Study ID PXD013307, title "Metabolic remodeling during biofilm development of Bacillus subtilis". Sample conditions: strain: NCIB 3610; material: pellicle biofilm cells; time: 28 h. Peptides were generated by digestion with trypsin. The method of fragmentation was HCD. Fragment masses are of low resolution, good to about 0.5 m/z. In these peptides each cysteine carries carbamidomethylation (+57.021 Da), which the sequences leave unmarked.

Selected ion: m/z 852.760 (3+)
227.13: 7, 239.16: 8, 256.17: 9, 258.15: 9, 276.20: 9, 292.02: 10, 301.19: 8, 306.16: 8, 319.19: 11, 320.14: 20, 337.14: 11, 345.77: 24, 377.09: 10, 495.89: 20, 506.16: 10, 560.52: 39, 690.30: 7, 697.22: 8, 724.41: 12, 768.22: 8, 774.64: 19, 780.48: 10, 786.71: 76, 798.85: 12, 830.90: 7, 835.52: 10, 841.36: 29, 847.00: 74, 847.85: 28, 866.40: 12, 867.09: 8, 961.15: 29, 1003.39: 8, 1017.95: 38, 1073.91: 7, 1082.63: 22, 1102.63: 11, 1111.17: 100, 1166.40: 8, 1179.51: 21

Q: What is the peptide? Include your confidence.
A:
#1 QAHGENGMAIVTLDEQGDRIFVR (almost certain)

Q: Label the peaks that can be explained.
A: 786.71 = y_21+++, 847.00 = prec-H2O+++, 560.52 = y_9++, 1017.95 = y_18++, 345.77 = y_5++, 1179.51 = y_21++, 320.14 = b_3-NH3, 495.89 = y_8++, 774.64 = y_13++, 866.40 = y_15++, 337.14 = b_3, 319.19 = b_3-H2O or b_6++, 1102.63 = y_9-NH3, 377.09 = b_4-NH3, 506.16 = b_5-NH3, 256.17 = y_2-H2O, 690.30 = y_5, 830.90 = y_14++